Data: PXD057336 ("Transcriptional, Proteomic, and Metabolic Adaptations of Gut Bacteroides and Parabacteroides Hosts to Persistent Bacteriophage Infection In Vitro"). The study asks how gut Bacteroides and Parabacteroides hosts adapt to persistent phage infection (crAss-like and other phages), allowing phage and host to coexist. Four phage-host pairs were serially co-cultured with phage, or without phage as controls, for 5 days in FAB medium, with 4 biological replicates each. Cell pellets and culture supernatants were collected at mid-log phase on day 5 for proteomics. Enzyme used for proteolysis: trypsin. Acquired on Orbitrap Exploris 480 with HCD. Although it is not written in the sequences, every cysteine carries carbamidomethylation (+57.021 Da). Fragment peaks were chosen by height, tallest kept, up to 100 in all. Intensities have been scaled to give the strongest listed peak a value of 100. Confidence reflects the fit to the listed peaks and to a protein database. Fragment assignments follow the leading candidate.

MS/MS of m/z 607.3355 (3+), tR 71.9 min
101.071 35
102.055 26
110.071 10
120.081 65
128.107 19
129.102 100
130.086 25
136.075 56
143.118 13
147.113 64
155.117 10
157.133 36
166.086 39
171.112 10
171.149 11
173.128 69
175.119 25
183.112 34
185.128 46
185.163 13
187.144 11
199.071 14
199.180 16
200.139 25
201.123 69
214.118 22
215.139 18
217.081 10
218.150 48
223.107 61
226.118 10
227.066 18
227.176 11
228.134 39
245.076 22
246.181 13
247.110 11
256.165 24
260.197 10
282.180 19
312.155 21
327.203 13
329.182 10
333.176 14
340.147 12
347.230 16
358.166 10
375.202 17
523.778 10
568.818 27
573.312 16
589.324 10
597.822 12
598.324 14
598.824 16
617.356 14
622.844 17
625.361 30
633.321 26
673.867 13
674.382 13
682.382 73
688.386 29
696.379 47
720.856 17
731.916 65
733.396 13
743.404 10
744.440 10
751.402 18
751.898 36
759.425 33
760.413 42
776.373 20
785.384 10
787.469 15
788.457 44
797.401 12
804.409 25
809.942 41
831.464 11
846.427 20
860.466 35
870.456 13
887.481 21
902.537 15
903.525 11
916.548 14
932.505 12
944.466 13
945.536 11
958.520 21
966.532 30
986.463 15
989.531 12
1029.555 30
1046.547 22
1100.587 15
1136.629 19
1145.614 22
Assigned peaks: 147.113 y1 +K, 246.181 y2 +V, 347.230 y3 +T, 788.457 y7, 916.548 y8 +K, 1136.629 y10 +GY, 568.818 y10++, 625.361 y11++ +L, 682.382 y12++ +N, 731.916 y13++ +V, 245.076 b2 +ED, 358.166 b3 +I, 129.102 y1-H2O, 130.086 y1-NH3, 215.139 y4-NH3++, 673.867 y12-NH3++, 227.066 b2-H2O, 340.147 b3-H2O, 102.055 a1, 217.081 a2, 327.203 internal-IVN, 136.075 imm(Y)
Peptide call: EDIVNLGYKNDIVTVK (90%)
Mods: none | Cleavages seen: 10 of 15 | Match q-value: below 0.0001 | Protein match: Large ribosomal subunit protein bL9 (rplI, A0A139KNQ1) | Protein positions: 7-22 | Organism: Bacteroides intestinalis | Order not fixed by the main ion series: E1-D2, G7-Y8, N10-V13
Probably co-isolated: VTVQFVVNKDGSIVDAK, 3+, precursor 607.00. Ions: 201.123 b2, 218.150 y2, 333.176 y3, 804.409 y8, 932.505 y9, 1046.547 y10, 1145.614 y11